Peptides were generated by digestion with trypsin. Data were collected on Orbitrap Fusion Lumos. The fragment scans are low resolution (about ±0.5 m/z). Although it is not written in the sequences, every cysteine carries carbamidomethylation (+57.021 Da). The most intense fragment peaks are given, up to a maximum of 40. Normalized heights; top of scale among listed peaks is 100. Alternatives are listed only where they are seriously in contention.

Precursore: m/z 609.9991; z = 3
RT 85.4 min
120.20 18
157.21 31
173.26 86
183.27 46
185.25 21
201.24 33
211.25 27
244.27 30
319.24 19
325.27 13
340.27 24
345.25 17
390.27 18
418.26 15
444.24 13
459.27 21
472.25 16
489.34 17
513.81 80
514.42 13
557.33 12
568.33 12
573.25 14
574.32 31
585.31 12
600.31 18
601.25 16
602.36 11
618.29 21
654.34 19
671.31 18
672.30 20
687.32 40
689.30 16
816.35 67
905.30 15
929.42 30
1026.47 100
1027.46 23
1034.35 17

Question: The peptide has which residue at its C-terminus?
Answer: Lysine, symbol K.

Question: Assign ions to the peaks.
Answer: imm F (120.20); y3++ (173.26); b2 (201.24); y2 (244.27); y3 (345.25); y4 (459.27); y9++ (513.81); y5 (574.32); b6-H2O (600.31); b6 (618.29); b7-H2O (671.31); b7-NH3 (672.30); y6 (687.32); b7 (689.30); y7 (816.35); y8 (929.42); y9 (1026.47); y9 iso1 (1027.46)

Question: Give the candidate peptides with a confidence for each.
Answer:
  TVFGNVALPLELDNTPK: firm

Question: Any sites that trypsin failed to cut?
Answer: Zero missed sites.